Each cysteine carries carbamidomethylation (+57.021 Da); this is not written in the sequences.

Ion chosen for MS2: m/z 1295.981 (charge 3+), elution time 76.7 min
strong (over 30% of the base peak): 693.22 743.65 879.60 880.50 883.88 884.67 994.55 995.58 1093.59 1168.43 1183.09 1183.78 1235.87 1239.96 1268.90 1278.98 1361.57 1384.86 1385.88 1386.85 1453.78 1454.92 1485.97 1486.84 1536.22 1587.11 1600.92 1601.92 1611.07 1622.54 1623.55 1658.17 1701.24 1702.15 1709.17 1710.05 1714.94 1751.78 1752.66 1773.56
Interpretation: GITITSAATTTFWHDTQINIIDTPGHVDFTVEVER (fairly confident)
Mods: none; Explained intensity: 40%; Bonds covered: 10 of 34; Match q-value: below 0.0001; From protein: Elongation factor G (fusA, A0A9X5LUN3); Residues: 59-93; Taxon: Cutibacterium granulosum
Fragment matches: 879.60 y7; 994.55 y8; 1093.59 y9; 1384.86 y12; 693.22 y12²⁺; 1485.97 y13; 743.65 y13²⁺; 1600.92 y14; 1361.57 y23²⁺; 1536.22 y26²⁺; 1701.24 y30²⁺; 1751.78 y31²⁺; 880.50 y7 isotope; 995.58 y8 isotope; 1385.88 y12 isotope; 1601.92 y14 isotope

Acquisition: The sample was obtained from Cutibacterium granulosum DSM 20700. The proteins were cleaved with trypsin. Spectra were recorded on Orbitrap Fusion Lumos using CID fragmentation. MS2 resolution: low (0.5 m/z tolerance).